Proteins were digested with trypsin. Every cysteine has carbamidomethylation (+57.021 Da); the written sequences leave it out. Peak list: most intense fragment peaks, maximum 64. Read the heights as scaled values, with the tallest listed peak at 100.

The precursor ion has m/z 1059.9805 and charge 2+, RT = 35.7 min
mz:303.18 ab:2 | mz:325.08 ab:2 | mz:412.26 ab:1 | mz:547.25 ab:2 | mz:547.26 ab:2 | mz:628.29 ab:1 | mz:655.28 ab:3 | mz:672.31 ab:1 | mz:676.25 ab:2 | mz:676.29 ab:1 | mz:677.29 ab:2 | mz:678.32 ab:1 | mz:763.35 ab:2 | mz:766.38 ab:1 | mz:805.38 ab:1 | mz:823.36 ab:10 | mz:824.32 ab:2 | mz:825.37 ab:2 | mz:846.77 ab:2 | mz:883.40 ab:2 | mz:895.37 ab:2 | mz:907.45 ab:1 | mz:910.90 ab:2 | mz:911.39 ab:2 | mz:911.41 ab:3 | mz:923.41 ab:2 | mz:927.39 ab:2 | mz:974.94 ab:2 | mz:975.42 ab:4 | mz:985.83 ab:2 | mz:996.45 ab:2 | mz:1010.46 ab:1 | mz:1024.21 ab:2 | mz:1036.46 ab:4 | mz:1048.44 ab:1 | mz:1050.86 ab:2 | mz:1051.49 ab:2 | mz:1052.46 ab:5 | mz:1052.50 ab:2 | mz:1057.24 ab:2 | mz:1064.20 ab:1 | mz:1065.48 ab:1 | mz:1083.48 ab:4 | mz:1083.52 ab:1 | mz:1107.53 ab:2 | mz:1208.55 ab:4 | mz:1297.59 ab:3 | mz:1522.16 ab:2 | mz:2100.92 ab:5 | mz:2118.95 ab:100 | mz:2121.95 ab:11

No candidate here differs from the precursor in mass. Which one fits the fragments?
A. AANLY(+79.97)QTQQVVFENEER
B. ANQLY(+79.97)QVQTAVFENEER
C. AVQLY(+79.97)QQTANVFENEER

C; AVQLY(+79.97)QQTANVFENEER. Counting the matched b and y ions gives 3 for A, 3 for B and 12 for C.

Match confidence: 99%
Peaks accounted for: 412.26 b4 | 547.25 y4 | 655.28 b5 | 676.29 y5 | 823.36 y6 | 910.90 y14^2 | 911.41 b7 | 974.94 y15^2 | 1036.46 y8 | 1065.48 b9-H2O | 1083.48 b9 | 1107.53 y9 | 1208.55 y10 | 2118.95 precursor